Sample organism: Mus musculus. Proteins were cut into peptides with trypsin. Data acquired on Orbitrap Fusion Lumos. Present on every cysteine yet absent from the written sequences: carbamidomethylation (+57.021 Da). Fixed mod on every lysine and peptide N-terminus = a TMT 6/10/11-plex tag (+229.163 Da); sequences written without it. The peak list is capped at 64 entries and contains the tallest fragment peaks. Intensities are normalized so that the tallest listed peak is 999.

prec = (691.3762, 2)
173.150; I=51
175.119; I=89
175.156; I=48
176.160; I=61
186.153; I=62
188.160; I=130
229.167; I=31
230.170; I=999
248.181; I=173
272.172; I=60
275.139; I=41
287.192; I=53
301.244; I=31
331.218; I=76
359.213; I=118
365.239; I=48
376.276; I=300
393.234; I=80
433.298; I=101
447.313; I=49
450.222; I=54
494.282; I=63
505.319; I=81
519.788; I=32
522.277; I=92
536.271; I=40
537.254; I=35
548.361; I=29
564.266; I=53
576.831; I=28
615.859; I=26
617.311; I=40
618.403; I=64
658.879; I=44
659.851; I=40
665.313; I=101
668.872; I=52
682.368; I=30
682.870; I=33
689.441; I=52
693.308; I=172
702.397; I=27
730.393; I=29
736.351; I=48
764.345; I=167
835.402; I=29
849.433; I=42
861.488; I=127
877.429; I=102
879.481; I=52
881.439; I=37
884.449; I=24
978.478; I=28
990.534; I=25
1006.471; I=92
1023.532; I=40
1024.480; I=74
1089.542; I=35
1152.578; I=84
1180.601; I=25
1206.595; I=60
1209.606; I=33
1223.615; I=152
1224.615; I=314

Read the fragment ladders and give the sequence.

The precursor at m/z 691.3762 with charge 2+ has a neutral mass of 1380.738 Da.

y series from the C-terminal end, starting value H2O + H+ (19.018):
y1 376.276: +357.258 = K(+229.16)
y2 505.319: +129.043 = E
y3 618.403: +113.084 = L/I
y4 689.441: +71.038 = A
Last y ion to MH+: 692.30 = a stretch that the mass alone does not identify

We read the b series from the N-terminus, starting from a proton (1.007):
b1 287.192: +286.185 = G with the terminal +229.16
b2 450.222: +163.030 = M(+31.99)
b3 564.266: +114.044 = N
b4 693.308: +129.042 = E
b5 764.345: +71.037 = A
b6 877.429: +113.084 = L/I
b7 1006.471: +129.042 = E
What is left from the last b ion to MH+ less water: 357.26 = K(+229.16)

The spectrum matches GM[Dioxidation]NEALEK, whose calculated mass is 1380.732 Da. The mass differences alone cannot distinguish L from I.

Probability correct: 0.90
Ions assigned: tag ion at 230.170; b1 at 287.192; y1 at 376.276; b2 at 450.222; y2 at 505.319; a3 at 536.271; b3 at 564.266; y3 at 618.403; a4 at 665.313; precursor-H2O²⁺ at 682.368; precursor-H2O²⁺+i at 682.870; y4 at 689.441; b4 at 693.308; a5 at 736.351; b5 at 764.345; a6 at 849.433; b6 at 877.429; a7 at 978.478; b7 at 1006.471